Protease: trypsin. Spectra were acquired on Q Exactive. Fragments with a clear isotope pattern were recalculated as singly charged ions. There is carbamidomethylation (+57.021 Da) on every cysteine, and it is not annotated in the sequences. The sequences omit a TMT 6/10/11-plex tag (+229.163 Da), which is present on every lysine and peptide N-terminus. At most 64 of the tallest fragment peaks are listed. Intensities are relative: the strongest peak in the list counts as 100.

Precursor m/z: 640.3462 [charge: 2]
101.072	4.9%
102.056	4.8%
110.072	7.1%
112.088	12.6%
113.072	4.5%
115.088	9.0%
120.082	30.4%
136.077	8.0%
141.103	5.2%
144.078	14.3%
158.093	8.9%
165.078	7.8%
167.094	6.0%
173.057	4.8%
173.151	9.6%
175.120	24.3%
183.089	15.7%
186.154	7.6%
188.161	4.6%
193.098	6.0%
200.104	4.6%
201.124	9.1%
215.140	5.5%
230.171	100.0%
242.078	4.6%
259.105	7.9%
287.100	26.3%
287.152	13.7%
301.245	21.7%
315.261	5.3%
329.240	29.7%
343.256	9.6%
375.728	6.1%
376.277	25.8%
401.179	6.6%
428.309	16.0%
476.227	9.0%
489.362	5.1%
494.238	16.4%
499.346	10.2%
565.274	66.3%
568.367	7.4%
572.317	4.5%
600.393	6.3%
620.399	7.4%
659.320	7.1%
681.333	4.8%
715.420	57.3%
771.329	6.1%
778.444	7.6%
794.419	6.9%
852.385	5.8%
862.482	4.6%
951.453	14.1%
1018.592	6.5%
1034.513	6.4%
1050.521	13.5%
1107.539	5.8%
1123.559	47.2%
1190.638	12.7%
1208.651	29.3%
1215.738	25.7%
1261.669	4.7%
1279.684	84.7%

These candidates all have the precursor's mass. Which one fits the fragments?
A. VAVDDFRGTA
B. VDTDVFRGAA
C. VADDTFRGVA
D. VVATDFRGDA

Candidate D: VVATDFRGDA.

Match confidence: 99%
Peak assignments: 112.09: imm. R-NH3, 120.08: imm. F, 230.17: whole tag, 301.25: a1, 329.24: b1, 401.18: y4-NH3, 428.31: b2, 476.23: y9²⁺, 499.35: b3, 565.27: y5, 600.39: b4, 715.42: b5, 852.39: y8, 862.48: b6, 951.45: y9, 1018.59: b7, 1190.64: b9, 1279.68: precursor